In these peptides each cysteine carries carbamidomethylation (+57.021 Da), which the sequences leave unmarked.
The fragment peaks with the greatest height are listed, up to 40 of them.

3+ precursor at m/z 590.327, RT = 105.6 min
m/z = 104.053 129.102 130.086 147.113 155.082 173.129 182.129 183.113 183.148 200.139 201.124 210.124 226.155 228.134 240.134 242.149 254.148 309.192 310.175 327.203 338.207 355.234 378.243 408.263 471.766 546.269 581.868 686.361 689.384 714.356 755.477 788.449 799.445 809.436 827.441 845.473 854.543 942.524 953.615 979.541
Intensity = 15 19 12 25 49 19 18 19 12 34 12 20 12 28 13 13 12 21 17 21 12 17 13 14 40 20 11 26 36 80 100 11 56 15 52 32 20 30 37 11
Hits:
* RPEYPALPGVGSVEAVK | very likely
Formula: C80H129N21O24 | Intensity explained: 46% | Cleavages seen: 7 of 16 | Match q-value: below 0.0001 | Observed mass: 1767.959 Da | Residues the ladder does not order: R1-Y4, P5-A6, G11-V16
Interpreted peaks: 129.102 y1-H2O, 130.086 y1-NH3, 147.113 y1, 254.148 internal-PGV, 471.766 y10++, 546.269 b4, 686.361 a6, 689.384 y7, 714.356 b6, 788.449 y8, 799.445 a7, 809.436 b7-H2O, 827.441 b7, 845.473 y9, 942.524 y10
Likely co-fragmented peptide: QVVVPATVVLR [z=2] - 228.134 b2, 327.203 b3, 755.477 y7, 854.543 y8, 953.615 y9

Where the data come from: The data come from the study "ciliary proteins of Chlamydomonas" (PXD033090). The sample material stems from Chlamydomonas reinhardtii. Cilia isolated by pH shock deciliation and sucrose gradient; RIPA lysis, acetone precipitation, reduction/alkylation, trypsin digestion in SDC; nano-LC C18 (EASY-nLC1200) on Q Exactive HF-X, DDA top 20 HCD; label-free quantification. The proteins were cleaved with trypsin. The technique used to fragment the peptides was HCD.